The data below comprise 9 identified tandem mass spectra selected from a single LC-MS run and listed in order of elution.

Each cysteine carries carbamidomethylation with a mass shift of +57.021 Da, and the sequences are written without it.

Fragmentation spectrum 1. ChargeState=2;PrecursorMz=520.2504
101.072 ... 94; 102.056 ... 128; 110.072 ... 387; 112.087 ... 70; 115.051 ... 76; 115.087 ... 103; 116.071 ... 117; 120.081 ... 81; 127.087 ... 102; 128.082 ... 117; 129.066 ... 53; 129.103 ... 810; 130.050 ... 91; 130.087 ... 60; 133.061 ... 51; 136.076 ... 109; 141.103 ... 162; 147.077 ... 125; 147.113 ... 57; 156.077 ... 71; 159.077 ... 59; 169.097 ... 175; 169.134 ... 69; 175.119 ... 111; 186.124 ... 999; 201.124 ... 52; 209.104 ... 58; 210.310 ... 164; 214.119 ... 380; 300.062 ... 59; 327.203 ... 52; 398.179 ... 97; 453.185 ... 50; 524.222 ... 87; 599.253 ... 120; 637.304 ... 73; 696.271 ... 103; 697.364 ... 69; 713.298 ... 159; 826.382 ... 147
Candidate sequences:
1. NVLNGGSHAGN - 0.99
Calculated monoisotopic mass: 1038.4843 Da
Error: +1.9 ppm
Matched intensity: 48%
Bonds covered: 5 of 10
Measured neutral mass: 1038.486 Da
Peak identities:
a2: 186.124
immonium H: 110.072
b2: 214.119
y8: 713.298
y9: 826.382
y7: 599.253
y8-NH3: 696.271
y4: 398.179
internal-AG-CO: 101.072
y6-H2O: 524.222
y1-H2O: 115.051
internal-HA: 209.104
internal-AG: 129.066
b3: 327.203
y1: 133.061

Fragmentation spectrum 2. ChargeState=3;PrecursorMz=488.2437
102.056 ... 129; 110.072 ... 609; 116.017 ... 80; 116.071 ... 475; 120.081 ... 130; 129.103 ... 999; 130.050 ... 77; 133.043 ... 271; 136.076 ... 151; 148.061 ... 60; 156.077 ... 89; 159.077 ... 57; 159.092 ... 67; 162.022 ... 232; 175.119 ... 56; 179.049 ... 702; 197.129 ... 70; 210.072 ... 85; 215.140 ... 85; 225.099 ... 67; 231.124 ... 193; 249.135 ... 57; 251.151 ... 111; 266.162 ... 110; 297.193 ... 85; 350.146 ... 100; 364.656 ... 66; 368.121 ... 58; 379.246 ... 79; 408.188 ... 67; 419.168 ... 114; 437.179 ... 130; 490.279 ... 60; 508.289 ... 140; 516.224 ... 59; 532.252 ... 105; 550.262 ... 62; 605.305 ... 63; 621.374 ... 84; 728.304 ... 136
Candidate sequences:
1. KHLEINPDHSIC - 0.99
Calculated monoisotopic mass: 1461.7034 Da
Error: +4.0 ppm
Matched intensity: 44%
Bonds covered: 7 of 11
Measured neutral mass: 1461.709 Da
Peak identities:
y1: 179.049
immonium H: 110.072
immonium C(cam): 133.043
b4: 508.289
y6: 728.304
internal-PDHS: 437.179
immonium E: 102.056
b2: 266.162
internal-PDH: 350.146
b5: 621.374
b3: 379.246
y6^2+: 364.656
internal-PDHSI: 550.262
b4-H2O: 490.279
y4: 516.224
b2-NH3: 249.135

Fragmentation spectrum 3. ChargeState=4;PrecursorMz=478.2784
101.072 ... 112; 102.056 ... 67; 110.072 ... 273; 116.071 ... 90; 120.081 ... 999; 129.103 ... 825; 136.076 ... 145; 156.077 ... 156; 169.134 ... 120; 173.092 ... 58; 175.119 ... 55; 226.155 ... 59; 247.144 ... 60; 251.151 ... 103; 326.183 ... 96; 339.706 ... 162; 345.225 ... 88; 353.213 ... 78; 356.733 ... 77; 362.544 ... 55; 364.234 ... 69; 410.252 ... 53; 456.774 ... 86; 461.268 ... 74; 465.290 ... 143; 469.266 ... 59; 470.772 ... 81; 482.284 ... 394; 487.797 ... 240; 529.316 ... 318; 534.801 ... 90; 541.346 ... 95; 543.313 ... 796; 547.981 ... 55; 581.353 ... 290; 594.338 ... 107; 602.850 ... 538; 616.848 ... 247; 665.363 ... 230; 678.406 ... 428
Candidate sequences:
1. KTRSSRAGLQFPVGRIH - 0.90
Calculated monoisotopic mass: 1909.0758 Da
Error: +4.5 ppm
Matched intensity: 53%
Bonds covered: 6 of 16
Measured neutral mass: 1909.084 Da
Peak identities:
immonium F: 120.081
b10^2+: 543.313
y6: 678.406
y4: 482.284
y5: 581.353
immonium H: 110.072
b11^2+: 616.848
y6^2+: 339.706
y1: 156.077
immonium Q: 101.072
y2-H2O: 251.151
b10-NH3^2+: 534.801
b9-NH3^2+: 470.772
b10^3+: 362.544
b15^3+: 547.981
internal-PVGR: 410.252

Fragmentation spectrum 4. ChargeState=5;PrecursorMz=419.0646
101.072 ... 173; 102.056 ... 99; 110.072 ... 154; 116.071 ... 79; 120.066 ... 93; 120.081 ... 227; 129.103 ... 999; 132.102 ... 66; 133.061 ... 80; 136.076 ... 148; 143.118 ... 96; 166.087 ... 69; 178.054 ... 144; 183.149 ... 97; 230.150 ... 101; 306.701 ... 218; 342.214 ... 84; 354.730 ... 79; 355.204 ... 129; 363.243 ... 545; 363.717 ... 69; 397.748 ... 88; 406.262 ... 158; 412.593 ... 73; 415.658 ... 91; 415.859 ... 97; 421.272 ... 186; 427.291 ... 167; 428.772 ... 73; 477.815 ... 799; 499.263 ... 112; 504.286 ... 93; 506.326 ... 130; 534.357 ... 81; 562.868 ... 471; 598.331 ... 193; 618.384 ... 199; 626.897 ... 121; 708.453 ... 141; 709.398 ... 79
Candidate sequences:
1. KVLRDNIQGITKPAIRRL - 0.99
Calculated monoisotopic mass: 2090.2800 Da
Error: +3.1 ppm
Matched intensity: 51%
Bonds covered: 8 of 17
Measured neutral mass: 2090.287 Da
Peak identities:
y8^2+: 477.815
y6^2+: 363.243
y10^2+: 562.868
y11-NH3^2+: 618.384
immonium Q: 101.072
y7^2+: 427.291
y6-NH3: 708.453
b6-NH3^2+: 355.204
y11^2+: 626.897
internal-LRDN: 499.263
internal-TK: 230.150
precursor-NH3^5+ M+1: 415.859
b9-NH3^2+: 504.286
precursor-NH3^5+: 415.658
y9^2+: 534.357
b6-NH3: 709.398
y6-NH3^2+: 354.730
b6^2+: 363.717
y1: 132.102

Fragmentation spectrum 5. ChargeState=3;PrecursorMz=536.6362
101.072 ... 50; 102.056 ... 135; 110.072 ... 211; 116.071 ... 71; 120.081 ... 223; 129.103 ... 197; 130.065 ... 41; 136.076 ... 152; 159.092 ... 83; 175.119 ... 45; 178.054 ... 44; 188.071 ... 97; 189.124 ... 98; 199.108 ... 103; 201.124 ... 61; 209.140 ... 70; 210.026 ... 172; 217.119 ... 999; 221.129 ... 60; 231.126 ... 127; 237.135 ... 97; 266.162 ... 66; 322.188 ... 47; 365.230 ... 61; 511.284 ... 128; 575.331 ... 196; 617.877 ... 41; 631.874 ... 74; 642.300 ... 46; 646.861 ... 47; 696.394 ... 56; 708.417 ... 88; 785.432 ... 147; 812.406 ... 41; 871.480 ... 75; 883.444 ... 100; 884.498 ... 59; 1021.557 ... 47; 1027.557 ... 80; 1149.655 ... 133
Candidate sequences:
1. KHVPRAVFVDLEPT - 0.90
Calculated monoisotopic mass: 1606.8831 Da
Error: +2.3 ppm
Matched intensity: 52%
Bonds covered: 5 of 13
Measured neutral mass: 1606.887 Da
Peak identities:
y2: 217.119
immonium F: 120.081
immonium H: 110.072
b10^2+: 575.331
y1-H2O: 102.056
b10: 1149.655
y2-H2O: 199.108
internal-HV: 237.135
b11^2+: 631.874
internal-HV-CO: 209.140
b2: 266.162
b3: 365.230
b12^2+: 696.394

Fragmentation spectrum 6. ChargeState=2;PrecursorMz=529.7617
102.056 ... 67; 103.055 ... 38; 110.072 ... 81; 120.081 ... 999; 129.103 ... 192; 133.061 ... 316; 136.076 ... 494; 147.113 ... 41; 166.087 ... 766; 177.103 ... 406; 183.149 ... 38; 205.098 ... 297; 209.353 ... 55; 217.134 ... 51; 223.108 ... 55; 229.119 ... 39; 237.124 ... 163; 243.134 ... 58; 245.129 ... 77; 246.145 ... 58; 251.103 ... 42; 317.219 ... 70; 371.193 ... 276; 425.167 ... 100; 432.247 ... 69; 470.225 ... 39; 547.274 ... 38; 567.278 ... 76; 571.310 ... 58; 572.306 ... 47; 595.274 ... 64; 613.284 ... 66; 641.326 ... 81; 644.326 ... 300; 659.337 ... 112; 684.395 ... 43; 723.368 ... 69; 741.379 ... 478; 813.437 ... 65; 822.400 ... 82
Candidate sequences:
1. KNSLESYAF - 0.99
Calculated monoisotopic mass: 1057.5080 Da
Error: +0.8 ppm
Matched intensity: 46%
Bonds covered: 4 of 8
Measured neutral mass: 1057.509 Da
Peak identities:
immonium F: 120.081
y1: 166.087
immonium Y: 136.076
y2: 237.124
b6: 659.337
b7: 822.400
b6-H2O: 641.326
immonium E: 102.056
internal-LE: 243.134
internal-SY-CO: 223.108
b5: 572.306
internal-SY: 251.103

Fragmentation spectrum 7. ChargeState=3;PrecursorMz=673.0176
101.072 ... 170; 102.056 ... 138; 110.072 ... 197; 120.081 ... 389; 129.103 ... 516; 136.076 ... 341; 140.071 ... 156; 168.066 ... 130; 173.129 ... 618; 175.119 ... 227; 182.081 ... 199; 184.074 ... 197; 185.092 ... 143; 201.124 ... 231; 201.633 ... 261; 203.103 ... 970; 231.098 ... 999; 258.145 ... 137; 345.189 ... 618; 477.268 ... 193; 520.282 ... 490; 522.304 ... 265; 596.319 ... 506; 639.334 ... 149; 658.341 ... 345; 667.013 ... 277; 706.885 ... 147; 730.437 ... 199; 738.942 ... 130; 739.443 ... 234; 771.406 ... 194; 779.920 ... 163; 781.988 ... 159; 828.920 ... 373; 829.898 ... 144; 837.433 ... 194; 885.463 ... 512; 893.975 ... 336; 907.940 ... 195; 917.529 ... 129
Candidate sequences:
1. TELDELRTQLESAERAR - 0.90
Calculated monoisotopic mass: 2016.0236 Da
Error: +3.7 ppm
Matched intensity: 52%
Bonds covered: 7 of 16
Measured neutral mass: 2016.031 Da
Peak identities:
b2: 231.098
a2: 203.103
y6^2+: 345.189
y15-NH3^2+: 885.463
y15^3+: 596.319
y14-NH3^2+: 828.920
y15^2+: 893.975
precursor-H2O^3+: 667.013
y3^2+: 201.633
y1: 175.119
y14^2+: 837.433
y13-NH3^2+: 771.406
immonium Q: 101.072
y13^2+: 779.920
y16^3+: 639.334
y12-NH3^2+: 706.885
immonium E: 102.056

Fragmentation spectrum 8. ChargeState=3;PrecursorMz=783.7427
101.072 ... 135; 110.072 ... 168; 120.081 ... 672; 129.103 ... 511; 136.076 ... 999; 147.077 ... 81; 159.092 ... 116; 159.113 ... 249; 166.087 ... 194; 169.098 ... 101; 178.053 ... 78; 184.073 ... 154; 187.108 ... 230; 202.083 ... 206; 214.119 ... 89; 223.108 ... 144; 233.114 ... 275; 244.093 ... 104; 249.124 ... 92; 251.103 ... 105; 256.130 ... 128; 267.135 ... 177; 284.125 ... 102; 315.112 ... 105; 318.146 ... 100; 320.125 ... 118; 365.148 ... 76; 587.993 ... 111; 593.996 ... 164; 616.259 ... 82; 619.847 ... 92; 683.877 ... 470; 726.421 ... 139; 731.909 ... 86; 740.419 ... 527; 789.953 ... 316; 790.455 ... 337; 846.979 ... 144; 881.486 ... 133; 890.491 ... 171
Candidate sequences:
1. KNLDRLVGNLDQLVNSYSSVN(deam) - 0.85
2. other - 0.15
Calculated monoisotopic mass: 2348.1972 Da
Error: +3.9 ppm
Matched intensity: 45%
Bonds covered: 7 of 20
Measured neutral mass: 2348.206 Da
Peak identities:
immonium Y: 136.076
b13^2+: 740.419
b12^2+: 683.877
b14^2+ M+1: 790.455
b14^2+: 789.953
y2: 233.114
b16^2+: 890.491
b15^2+: 846.979
immonium Q: 101.072
b16-H2O^2+: 881.486
b11^2+: 619.847
b13-NH3^2+: 731.909
internal-NSY: 365.148

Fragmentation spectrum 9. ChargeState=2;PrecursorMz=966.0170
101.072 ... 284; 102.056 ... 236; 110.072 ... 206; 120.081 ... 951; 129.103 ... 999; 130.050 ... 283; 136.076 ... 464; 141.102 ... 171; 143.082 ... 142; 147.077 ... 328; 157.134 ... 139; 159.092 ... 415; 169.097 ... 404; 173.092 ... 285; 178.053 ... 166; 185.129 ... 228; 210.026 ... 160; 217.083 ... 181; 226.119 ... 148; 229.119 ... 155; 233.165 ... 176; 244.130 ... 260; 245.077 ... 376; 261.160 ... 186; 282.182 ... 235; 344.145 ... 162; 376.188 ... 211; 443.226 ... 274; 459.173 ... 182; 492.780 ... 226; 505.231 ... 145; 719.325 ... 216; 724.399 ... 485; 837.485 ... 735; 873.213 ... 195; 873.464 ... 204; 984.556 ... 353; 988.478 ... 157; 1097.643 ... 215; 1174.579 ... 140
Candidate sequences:
1. KENAPAIIFIDEVDAIAT isolated at M+1 - 0.90
Calculated monoisotopic mass: 1929.0095 Da
Matched intensity: 41%
Bonds covered: 5 of 17
Measured neutral mass: 1930.019 Da (M+1 peak)
Peak identities:
immonium F: 120.081
b8: 837.485
b7: 724.399
b9: 984.556
y2-H2O: 173.092
b4: 443.226
y1-H2O: 102.056
internal-PAI: 282.182
b9^2+: 492.780
b10: 1097.643
internal-FID: 376.188
internal-DEVD: 459.173
internal-DEV: 344.145
internal-FIDE: 505.231

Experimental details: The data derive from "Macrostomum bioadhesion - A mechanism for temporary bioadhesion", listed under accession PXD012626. Derived from Macrostomum lignano. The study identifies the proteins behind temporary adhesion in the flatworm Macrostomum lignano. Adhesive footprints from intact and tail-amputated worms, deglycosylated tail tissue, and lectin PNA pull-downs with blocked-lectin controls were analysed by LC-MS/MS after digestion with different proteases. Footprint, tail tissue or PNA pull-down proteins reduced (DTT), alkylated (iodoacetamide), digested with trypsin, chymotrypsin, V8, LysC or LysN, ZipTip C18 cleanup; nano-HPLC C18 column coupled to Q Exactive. The sample: strain: DV1; material: tail tissue; extract: deglycosylated. Proteins were digested with Lys-N. The spectra come from Q Exactive, and fragmentation was by HCD.